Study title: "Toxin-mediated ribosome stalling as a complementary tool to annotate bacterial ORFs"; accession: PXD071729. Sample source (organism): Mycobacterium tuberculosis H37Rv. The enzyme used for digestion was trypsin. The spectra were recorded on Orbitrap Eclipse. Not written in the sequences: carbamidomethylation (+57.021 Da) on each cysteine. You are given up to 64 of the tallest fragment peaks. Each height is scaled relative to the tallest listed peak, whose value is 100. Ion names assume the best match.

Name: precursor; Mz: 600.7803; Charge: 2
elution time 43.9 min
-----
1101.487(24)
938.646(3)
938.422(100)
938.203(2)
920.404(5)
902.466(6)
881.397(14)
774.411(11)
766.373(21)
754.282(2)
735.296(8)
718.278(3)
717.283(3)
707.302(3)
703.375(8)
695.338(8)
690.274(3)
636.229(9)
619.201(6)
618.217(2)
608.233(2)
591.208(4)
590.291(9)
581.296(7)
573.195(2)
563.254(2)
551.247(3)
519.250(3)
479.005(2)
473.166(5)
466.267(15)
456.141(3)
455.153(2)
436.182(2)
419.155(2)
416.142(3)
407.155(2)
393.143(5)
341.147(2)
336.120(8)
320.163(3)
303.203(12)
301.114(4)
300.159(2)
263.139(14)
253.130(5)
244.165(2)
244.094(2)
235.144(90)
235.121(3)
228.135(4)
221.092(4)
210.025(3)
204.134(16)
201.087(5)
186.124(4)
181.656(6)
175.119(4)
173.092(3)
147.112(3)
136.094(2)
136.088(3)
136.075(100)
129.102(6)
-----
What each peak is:
- y1 +K, 147.11
- y2 +G, 204.13
- y3 +V, 303.20
- y4 +Y, 466.27
- y5 +D, 581.30
- y6 +N, 695.34
- y7 +A, 766.37
- y8 +D, 881.40
- y9 +G, 938.42
- y10 +Y, 1101.49
- y10++, 551.25
- b2 +VY, 263.14
- b3 +G, 320.16
- b7, 735.30
- y1-H2O, 129.10
- y2-H2O, 186.12
- y9-H2O, 920.40
- b7-H2O, 717.28
- a2, 235.14
- a7, 707.30
- int. YG, 221.09
- int. GDA, 244.09
- int. DAN, 301.11
- int. YGD, 336.12
- int. NDY, 393.14
- int. YGDA, 407.16
- int. DAND, 416.14
- imm(Y), 136.08
Best match: VYGDANDYVGK
Probability: 99%
Could also be: none in contention
Chemical formula: C53H77N13O19
Cleavages seen: 10 of 10
Organism: Mycobacterium tuberculosis
Neutral mass: 1199.546 Da
Residues whose order the peaks leave open: none
Likely co-fragmented peptide: AEVQAIATDGAR [z=2] - y1 175.12, b2 201.09, b3 300.16, y5 519.25, y6 590.29, y7 703.38, y8 774.41, y9 902.47